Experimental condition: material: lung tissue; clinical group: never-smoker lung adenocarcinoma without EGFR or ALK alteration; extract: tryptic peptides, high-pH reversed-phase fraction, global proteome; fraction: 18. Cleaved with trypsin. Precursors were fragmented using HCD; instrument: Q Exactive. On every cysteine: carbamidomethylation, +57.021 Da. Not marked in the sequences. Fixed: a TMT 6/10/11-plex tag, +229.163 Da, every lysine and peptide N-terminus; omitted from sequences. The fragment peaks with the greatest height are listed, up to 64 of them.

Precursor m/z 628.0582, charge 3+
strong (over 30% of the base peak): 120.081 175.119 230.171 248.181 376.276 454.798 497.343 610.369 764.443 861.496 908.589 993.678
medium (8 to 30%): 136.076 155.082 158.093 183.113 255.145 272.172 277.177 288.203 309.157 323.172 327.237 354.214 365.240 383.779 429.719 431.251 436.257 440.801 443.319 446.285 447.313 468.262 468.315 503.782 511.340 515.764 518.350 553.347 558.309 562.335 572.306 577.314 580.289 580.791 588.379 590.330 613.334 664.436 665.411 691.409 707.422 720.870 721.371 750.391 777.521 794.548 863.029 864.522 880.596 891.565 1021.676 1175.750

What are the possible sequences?
VRPVLNLPGPGPALPR - 0.99

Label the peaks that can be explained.
861.496 y9, 454.798 b6 2+, 230.171 tag ion, 764.443 y8, 908.589 b6, 993.678 a7, 175.119 y1, 610.369 y6, 707.422 y7, 553.347 y5, 588.379 b9 2+, 354.214 y7 2+, 155.082 internal-PG, 255.145 y2-NH3, 277.177 y5 2+, 664.436 b4-NH3, 891.565 b6-NH3, 511.340 b7 2+, 272.172 y2, 665.411 b11 2+, 880.596 a6, 309.157 internal-PGPG, 1021.676 b7, 468.315 b2-NH3, 323.172 internal-PGPA, 1175.750 b9, 794.548 b5, 436.257 internal-PGPAL, 158.093 y1-NH3, 431.251 y9 2+, 777.521 b5-NH3, 446.285 b6-NH3 2+

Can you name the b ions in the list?
b5, b6, b7, b9 and b11.

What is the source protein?
Uncharacterized protein MISP3 (MISP3, Q96FF7), residues 39 to 54.